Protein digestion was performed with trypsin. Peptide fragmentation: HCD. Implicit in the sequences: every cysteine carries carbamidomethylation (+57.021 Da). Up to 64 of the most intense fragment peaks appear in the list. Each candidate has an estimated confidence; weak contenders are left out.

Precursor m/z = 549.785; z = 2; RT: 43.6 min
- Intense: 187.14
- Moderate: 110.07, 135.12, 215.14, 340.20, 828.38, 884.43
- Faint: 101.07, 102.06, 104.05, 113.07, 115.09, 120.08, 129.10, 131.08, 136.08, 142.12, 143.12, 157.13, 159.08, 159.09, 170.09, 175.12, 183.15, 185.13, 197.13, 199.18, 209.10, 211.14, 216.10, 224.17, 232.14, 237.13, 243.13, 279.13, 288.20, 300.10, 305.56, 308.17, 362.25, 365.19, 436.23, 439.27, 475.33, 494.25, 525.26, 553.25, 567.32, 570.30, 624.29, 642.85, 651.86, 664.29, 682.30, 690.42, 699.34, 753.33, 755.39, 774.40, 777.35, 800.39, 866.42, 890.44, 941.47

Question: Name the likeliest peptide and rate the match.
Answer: TLEGMGAVHAL (very strong)

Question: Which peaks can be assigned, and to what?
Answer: 340.20 y3 | 439.27 y4 | 567.32 y6 | 755.39 y8 | 884.43 y9 | 215.14 b2 | 185.13 y2-H2O | 866.42 y9-H2O | 197.13 b2-H2O | 187.14 a2 | 209.10 internal-HA | 237.13 internal-VH | 243.13 internal-LE | 308.17 internal-AVH | 365.19 internal-GAVH | 102.06 immonium E | 104.05 immonium M | 110.07 immonium H

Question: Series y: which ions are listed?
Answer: y3, y4, y6, y8 and y9.

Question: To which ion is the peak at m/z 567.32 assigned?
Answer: m/z 567.32 corresponds to y6, i.e. the last 6 residues (GAVHAL), charge 1+.

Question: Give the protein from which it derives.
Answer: Titin (Ttn, A2ASS6), residues 32819 to 32829.